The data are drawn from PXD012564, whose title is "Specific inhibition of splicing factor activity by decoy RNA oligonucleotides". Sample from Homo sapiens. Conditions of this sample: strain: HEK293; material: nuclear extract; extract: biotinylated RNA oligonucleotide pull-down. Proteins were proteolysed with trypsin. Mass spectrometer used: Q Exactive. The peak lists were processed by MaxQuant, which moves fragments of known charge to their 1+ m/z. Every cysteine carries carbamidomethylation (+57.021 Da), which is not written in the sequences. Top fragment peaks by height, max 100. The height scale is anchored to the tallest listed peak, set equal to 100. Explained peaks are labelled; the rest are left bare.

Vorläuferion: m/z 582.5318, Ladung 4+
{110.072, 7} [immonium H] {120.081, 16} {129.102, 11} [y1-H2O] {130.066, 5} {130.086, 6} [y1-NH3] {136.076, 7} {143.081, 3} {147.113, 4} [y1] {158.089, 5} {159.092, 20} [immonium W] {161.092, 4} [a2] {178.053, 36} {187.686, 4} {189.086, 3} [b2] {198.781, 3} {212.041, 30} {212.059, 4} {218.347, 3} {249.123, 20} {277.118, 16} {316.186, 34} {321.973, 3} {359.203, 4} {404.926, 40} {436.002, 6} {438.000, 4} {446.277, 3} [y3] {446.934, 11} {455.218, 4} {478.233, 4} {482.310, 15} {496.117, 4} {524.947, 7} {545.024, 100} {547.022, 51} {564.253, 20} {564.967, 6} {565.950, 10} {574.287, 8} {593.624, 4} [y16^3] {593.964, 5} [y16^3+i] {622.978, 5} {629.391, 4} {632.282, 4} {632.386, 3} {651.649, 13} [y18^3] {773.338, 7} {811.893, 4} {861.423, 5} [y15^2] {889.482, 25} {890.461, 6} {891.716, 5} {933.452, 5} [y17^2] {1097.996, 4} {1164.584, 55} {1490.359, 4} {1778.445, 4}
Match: STWSSGPTSHTQASLSHELWK
Posterior probability: 0.90
Mods: none; Chemical formula: C102H151N29O34; Monoisotopic mass: 2326.0978 Da; Explained intensity: 13%; Bond coverage: 7 of 20; Protein match: Trinucleotide repeat-containing gene 6C protein (TNRC6C, Q9HCJ0); Precursor neutral mass: 2326.098 Da; Order not shown by the fragments: S1-T2, P7-E18, L19-W20